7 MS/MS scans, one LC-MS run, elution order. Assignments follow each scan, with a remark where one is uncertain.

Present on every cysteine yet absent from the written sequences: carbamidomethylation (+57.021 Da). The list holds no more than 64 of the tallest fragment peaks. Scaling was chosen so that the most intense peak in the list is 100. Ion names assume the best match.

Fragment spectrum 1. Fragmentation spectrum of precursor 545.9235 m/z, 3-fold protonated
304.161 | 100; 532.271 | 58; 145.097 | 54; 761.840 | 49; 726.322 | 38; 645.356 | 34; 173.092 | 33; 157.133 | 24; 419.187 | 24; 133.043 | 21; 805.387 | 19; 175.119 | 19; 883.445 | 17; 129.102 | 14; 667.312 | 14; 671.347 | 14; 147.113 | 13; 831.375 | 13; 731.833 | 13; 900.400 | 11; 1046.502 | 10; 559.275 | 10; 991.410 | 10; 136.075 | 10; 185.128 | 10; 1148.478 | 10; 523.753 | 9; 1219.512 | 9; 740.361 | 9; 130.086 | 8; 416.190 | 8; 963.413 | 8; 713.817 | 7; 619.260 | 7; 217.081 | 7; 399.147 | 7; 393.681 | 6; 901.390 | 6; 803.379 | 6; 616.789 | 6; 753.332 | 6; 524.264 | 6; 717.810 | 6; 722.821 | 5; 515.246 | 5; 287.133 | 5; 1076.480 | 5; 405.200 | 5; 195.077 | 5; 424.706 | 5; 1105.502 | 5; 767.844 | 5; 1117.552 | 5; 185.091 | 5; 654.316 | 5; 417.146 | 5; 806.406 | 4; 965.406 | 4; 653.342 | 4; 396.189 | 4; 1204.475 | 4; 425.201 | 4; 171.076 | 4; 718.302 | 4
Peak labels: y1-18 (129.102), y1-17 (130.086), C(cam) immonium (133.043), Y immonium (136.075), a2 (145.097), y1 (147.113), b2 (173.092), y8-17(2+) (515.246), y8(2+) (523.753), y9(2+) (559.275), y10(2+) (616.789), y11(2+) (667.312), y12-18(2+) (722.821), y12(2+) (731.833), y7 (883.445), y8 (1046.502), y9 (1117.552)
Best hit: TAETDAYCGRYSLK selected as M+1
Confidence in the match: high
Share of listed intensity explained: 29%
Organism: Homo sapiens
Measured neutral mass: 1634.749 Da (M+1 peak)
Stretches of unproven order: T1-A2, C8-L13

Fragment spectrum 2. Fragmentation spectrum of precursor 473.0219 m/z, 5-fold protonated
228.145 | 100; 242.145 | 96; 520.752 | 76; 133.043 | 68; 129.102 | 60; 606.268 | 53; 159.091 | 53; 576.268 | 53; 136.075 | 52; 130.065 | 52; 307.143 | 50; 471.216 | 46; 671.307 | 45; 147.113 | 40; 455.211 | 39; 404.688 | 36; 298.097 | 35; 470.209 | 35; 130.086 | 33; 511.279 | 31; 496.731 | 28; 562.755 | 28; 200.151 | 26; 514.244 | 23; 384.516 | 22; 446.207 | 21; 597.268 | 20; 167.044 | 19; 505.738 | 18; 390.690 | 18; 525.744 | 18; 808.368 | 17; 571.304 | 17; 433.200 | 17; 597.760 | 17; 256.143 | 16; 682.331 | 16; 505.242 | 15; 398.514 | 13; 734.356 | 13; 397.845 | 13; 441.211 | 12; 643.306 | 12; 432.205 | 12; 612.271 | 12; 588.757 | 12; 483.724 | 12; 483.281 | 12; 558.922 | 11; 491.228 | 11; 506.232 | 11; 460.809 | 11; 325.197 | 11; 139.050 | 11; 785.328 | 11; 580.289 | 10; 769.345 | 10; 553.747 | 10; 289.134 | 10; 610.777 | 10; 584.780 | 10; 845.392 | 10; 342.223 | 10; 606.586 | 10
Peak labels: y1-18 (129.102), y1-17 (130.086), C(cam) immonium (133.043), Y immonium (136.075), y1 (147.113), W immonium (159.091), a2 (200.151), b2 (228.145), b4(2+) (256.143), y2-18 (289.134), int. CH (298.097), y2 (307.143), b3 (325.197), b10(3+) (398.514), b6(2+) (404.688), b7-18(2+) (446.207), b7(2+) (455.211), y3 (470.209), y6(2+) (471.216), a4 (483.281), b8-18(2+) (496.731), b8(2+) (505.738), b4 (511.279), y7(2+) (520.752), b9-18(2+) (553.747), b9(2+) (562.755), y8-17(2+) (576.268), y8(2+) (584.780), b10-17(2+) (588.757), b10(2+) (597.268), y9-17(2+) (610.777), b5 (671.307), y5 (785.328), b6 (808.368)
Best hit: RAPWCHTTNS(-h2o)QVRWEYCK
Confidence in the match: low
Runners-up: RAPWCHTT(-h2o)NSQVRWEYCK (very low); RAPWCHT(-h2o)TNSQVRWEYCK (very low)
Organism: Homo sapiens
Measured neutral mass: 2360.073 Da

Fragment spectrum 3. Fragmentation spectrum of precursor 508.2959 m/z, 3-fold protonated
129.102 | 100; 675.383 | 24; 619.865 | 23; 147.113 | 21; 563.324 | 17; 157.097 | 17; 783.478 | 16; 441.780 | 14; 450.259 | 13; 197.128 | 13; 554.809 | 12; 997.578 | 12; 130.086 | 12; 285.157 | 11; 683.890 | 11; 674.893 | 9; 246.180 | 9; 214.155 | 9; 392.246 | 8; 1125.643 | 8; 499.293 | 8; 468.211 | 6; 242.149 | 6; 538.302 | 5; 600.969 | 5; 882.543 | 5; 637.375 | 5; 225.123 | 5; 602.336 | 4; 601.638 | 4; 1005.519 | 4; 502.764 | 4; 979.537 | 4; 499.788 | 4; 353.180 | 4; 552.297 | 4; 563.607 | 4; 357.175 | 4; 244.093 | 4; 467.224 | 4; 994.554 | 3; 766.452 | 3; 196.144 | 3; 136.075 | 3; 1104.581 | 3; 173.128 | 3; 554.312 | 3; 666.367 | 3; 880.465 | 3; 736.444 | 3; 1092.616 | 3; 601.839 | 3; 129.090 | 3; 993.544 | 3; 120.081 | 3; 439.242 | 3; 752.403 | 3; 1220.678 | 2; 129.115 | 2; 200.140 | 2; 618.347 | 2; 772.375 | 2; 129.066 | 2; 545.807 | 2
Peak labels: a2 (129.102), R immonium (129.115), y1-17 (130.086), y1 (147.113), b2 (157.097), y3(2+) (173.128), int. VP (197.128), int. QL-28 (214.155), int. QL (242.149), int. QD (244.093), y2 (246.180), b3 (285.157), int. LQD (357.175), y7(2+) (392.246), int. PRGQ (439.242), y8(2+) (441.780), y9(2+) (499.293), y10-18(2+) (554.312), y10-17(2+) (554.809), y10(2+) (563.324), y11(2+) (619.865), int. PRGQVV (637.375), y12-18(2+) (674.893), y12-17(2+) (675.383), y12(2+) (683.890), y7-17 (766.452), y7 (783.478), y8 (882.543), b9 (993.544), b9 M+1 (994.554), y9 (997.578), y10 (1125.643)
Best hit: GVQLQDVPRGQVVK
Confidence in the match: high
Share of listed intensity explained: 77%
Measured neutral mass: 1521.866 Da
Cleavage: one end was not made by the enzyme
Stretches of unproven order: G1-V2, P8-R9, G10-Q11

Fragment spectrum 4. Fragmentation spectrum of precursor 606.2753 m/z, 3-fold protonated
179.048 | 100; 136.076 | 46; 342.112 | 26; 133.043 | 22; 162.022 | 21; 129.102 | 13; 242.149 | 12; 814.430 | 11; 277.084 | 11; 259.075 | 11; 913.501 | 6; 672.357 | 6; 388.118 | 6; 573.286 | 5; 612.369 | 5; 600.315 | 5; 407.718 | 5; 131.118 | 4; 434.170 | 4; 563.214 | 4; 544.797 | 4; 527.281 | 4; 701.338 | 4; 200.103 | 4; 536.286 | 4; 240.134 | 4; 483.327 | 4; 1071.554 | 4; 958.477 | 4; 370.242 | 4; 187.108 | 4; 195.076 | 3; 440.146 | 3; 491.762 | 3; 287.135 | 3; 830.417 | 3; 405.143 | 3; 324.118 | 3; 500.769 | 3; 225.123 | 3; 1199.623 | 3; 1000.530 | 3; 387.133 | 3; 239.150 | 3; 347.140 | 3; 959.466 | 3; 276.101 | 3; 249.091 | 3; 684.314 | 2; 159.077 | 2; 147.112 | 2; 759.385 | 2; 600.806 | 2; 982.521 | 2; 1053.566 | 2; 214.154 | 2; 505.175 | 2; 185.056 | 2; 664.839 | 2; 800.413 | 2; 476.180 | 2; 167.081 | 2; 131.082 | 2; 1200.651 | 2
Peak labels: int. SA-28 (131.082), C(cam) immonium (133.043), Y immonium (136.076), int. SA (159.077), y1 (179.048), int. VS (187.108), int. AQ (200.103), a2 (214.154), b2-17 (225.123), b2 (242.149), int. M(ox)E-28 (249.091), int. M(ox)E-18 (259.075), int. QM(ox) (276.101), int. M(ox)E (277.084), int. SAQ (287.135), y2 (342.112), int. AQM(ox) (347.140), b3 (370.242), int. QM(ox)E-18 (387.133), int. QM(ox)E (405.143), b7(2+) (407.718), int. SAQM(ox) (434.170), int. M(ox)EY (440.146), int. AQM(ox)E (476.180), b4 (483.327), b9-18(2+) (491.762), b9(2+) (500.769), b10-18(2+) (527.281), b10(2+) (536.286), b11(2+) (600.315), b5 (612.369), b7 (814.430), b8 (913.501), b9-18 (982.521), b9 (1000.530), b10-18 (1053.566), b10 (1071.554), b11 (1199.623)
Best hit: IQKLESDVSAQM(ox)EYC
Confidence in the match: high
Share of listed intensity explained: 75%
Organism: Homo sapiens
Measured neutral mass: 1815.804 Da
Cleavage: one end was not made by the enzyme
Stretches of unproven order: I1-Q2, S6-D7, M12-E13

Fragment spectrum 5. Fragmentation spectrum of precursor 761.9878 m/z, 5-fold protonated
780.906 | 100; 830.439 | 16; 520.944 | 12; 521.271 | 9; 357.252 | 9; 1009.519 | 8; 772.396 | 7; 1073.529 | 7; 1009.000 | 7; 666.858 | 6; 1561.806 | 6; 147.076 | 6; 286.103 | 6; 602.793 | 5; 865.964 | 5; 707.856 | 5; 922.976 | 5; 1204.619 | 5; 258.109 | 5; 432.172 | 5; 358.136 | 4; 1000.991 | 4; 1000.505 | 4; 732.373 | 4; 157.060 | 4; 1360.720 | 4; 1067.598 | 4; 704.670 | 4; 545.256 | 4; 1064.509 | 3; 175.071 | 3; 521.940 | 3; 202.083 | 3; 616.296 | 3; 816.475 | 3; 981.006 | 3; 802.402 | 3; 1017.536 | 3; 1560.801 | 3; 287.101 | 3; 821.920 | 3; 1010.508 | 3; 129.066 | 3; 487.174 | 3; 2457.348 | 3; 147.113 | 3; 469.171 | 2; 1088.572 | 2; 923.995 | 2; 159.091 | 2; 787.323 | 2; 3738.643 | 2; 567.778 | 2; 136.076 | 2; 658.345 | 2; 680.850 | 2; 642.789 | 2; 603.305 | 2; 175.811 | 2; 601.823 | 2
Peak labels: a2 (147.076), y1 (147.113), b2-18 (157.060), b2 (175.071), int. SN (202.083), int. EQ (258.109), b3-18 (286.103), int. GDN (287.101), y3 (357.252), int. GDNA (358.136), b4 (432.172), y13(3+) (520.944), b5 (545.256), b10(2+) (567.778), b6 (616.296), y11-17(2+) (658.345), y11(2+) (666.858), y12(2+) (732.373), b14-18(2+) (772.396), y13(2+) (780.906), b15-18(2+) (821.920), y14(2+) (830.439), y15(2+) (865.964), y16(2+) (922.976), y18-17(2+) (1000.505), y18(2+) (1009.000), y19-18(2+) (1064.509), y9 (1067.598), y19(2+) (1073.529), b12 (1360.720), y13 (1560.801), b14 (1561.806)
Best hit: SSEQLAQFRSLLSNVEGDNAVPMQHNNRPTQPLK
Confidence in the match: high
Share of listed intensity explained: 74%
Organism: Homo sapiens
Measured neutral mass: 3804.903 Da
Cleavage: one end was not made by the enzyme
Stretches of unproven order: E3-Q4, Q7-S10, S13-N14, G17-D18, Q24-H25, N26-Q31, P32-L33

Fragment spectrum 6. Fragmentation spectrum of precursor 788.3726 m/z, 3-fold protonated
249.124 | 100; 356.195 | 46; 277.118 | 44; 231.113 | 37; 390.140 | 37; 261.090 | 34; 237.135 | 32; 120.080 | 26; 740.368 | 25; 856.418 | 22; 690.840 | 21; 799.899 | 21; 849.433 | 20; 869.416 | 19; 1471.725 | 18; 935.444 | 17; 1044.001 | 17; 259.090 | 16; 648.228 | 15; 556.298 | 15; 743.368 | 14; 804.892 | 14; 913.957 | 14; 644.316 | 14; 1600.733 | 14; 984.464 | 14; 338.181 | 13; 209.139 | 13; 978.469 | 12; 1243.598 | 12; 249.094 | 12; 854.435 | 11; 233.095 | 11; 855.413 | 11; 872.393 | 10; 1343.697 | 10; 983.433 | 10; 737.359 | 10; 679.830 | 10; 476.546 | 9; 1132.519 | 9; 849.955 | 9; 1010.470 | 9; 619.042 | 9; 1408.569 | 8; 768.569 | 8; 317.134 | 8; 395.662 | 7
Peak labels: F immonium (120.080), int. HV-28 (209.139), int. ME-28 (233.095), int. HV (237.135), a2 (249.124), int. ME (261.090), b2 (277.118), y3-18 (338.181), y3 (356.195), y5 (556.298), b5-18 (648.228), y13(2+) (743.368), y14(2+) (799.899), y15(2+) (849.433), y8 (856.418), y16(2+) (913.957), y17(2+) (978.469), y18(2+) (1044.001)
Best hit: EFMEEVIQRMDVGQDSIHVT
Confidence in the match: fairly high
Share of listed intensity explained: 53%
Organism: Homo sapiens
Measured neutral mass: 2362.096 Da
Cleavage: one end was not made by the enzyme
Stretches of unproven order: E1-F2, Q8-V12, G13-D15, S16-I17, H18-T20

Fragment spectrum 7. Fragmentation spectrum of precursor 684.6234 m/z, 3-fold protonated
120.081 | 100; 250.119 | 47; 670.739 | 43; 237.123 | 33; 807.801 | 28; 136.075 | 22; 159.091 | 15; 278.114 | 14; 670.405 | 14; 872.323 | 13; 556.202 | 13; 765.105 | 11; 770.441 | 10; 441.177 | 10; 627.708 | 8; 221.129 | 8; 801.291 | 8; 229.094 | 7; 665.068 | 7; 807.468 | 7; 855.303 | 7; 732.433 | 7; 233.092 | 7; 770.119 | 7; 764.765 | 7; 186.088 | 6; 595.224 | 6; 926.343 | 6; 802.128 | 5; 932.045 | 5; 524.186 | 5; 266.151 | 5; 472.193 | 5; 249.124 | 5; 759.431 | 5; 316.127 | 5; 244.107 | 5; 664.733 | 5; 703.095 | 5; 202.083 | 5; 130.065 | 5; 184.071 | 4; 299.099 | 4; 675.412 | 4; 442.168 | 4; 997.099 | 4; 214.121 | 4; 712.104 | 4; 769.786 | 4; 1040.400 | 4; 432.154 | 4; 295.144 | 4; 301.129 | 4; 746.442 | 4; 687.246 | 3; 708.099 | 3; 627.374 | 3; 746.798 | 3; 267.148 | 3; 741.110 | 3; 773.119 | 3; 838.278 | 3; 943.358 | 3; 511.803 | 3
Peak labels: F immonium (120.081), Y immonium (136.075), W immonium (159.091), int. NS-18 (184.071), int. NA (186.088), int. NS (202.083), int. NV (214.121), int. TF-28 (221.129), int. NN (229.094), y2 (237.123), int. GW (244.107), int. TF (249.124), a2 (250.119), b2 (278.114), int. WN (301.129), int. NNS (316.127), int. DMNA (432.154), b3 (441.177), int. GWNN (472.193), b4 (556.202), b5 (687.246), b6 (801.291), b7-17 (855.303), b7 (872.323), b8-17 (926.343), b8 (943.358)
Best hit: NYYDMNAANVGWNNSTFA
Confidence in the match: fairly high
Share of listed intensity explained: 57%
Organism: Homo sapiens
Measured neutral mass: 2050.848 Da
Cleavage: one end was not made by the enzyme
Stretches of unproven order: N1-Y2, N9-T16, F17-A18

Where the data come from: The sample was sourced from Homo sapiens. Experimental condition: material: L-PRF conditioned medium; extract: conditioned medium, 3 kDa ultrafiltration. The proteins underwent trypsin digestion. The spectra come from LTQ Orbitrap Elite, and fragmentation was by HCD.